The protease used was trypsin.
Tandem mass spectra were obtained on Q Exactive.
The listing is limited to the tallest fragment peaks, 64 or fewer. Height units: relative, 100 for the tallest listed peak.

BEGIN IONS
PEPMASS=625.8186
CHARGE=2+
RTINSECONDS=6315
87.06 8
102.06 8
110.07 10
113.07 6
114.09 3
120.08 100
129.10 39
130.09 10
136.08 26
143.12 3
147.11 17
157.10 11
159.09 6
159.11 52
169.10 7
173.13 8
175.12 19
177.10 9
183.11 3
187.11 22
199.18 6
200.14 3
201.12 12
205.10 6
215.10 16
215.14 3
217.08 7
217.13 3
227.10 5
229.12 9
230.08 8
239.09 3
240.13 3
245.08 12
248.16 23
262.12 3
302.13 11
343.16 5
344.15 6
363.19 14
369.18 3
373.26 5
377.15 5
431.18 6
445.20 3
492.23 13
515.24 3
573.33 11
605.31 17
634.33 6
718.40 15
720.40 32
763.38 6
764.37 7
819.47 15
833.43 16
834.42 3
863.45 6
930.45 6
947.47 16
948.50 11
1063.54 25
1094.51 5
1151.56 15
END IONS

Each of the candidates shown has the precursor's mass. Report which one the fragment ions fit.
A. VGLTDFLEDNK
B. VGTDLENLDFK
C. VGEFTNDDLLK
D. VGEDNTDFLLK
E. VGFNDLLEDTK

The peptide is VGFNDLLEDTK (E). b and y ions with a match: 3 for A, 3 for B, 3 for C, 3 for D and 10 for E.

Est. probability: 99%
Interpreted peaks: 87.06 N immonium; 102.06 E immonium; 120.08 F immonium; 129.10 a2+; 130.09 y1-NH3+; 147.11 y1+; 157.10 b2+; 177.10 internal GF-CO; 201.12 internal DL-CO; 205.10 internal GF; 217.08 internal DT; 229.12 internal DL; 230.08 internal ND; 245.08 internal ED; 248.16 y2+; 262.12 internal FN; 343.16 internal NDL; 363.19 y3+; 377.15 internal FND; 492.23 y4+; 605.31 y5+; 718.40 y6+; 833.43 y7+; 930.45 y8-NH3+; 947.47 y8+; 1151.56 y10+